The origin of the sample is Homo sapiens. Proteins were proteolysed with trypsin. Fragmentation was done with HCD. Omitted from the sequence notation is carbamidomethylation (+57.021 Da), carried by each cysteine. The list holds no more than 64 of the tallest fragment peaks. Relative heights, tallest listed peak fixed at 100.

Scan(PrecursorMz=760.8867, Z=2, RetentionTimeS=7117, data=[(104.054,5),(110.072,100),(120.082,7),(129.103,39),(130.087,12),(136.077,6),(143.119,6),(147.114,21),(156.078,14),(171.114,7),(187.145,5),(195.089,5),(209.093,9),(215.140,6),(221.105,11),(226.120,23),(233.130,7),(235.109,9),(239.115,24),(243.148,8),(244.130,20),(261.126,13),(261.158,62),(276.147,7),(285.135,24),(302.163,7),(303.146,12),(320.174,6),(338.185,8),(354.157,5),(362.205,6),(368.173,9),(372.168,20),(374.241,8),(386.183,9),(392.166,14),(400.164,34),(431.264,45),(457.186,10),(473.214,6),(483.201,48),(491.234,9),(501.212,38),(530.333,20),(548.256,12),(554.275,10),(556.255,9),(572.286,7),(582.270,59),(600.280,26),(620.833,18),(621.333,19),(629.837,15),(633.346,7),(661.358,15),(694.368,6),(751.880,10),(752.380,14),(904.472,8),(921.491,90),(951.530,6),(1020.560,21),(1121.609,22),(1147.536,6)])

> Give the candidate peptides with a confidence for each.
{"N[+0.9840]FHTVPYMVGINK": "99%"}

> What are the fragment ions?
147.11 is y1+, 261.16 is y2+, 374.24 is y3+, 431.26 is y4+, 530.33 is y5+, 921.49 is y8+, 1020.56 is y9+, 1121.61 is y10+, 629.84 is y11++, 400.16 is b3+, 501.21 is b4+, 600.28 is b5+, 1147.54 is b10+, 129.10 is y1-H2O+, 130.09 is y1-NH3+, 243.15 is y2-H2O+, 244.13 is y2-NH3+, 904.47 is y8-NH3+, 620.83 is y11-H2O++, 694.37 is y12-H2O++, 483.20 is b4-H2O+, 582.27 is b5-H2O+, 235.11 is a2+, 372.17 is a3+, 473.21 is a4+, 572.29 is a5+, 751.88 is parent-H2O++, 143.12 is GI-CO internal, 171.11 is GI internal, 221.11 is HT-H2O internal, 233.13 is PY-CO internal, 239.12 is HT internal, 261.13 is PY internal, 285.14 is FH internal, 320.17 is HTV-H2O internal, 338.19 is HTV internal, 368.17 is FHT-H2O internal, 386.18 is FHT internal, 392.17 is PYM internal, 491.23 is VPYM internal, 548.26 is PYMVG internal, 104.05 is imm M, 110.07 is imm H, 120.08 is imm F, 136.08 is imm Y, 621.33 is y11-H2O++ M+1, 752.38 is parent-H2O++ M+1

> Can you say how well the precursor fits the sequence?
Error +6.3 ppm vs. calculated m/z 760.8819.

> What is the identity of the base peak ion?
m/z 110.072 is assigned as imm H, that is, the immonium ion of histidine.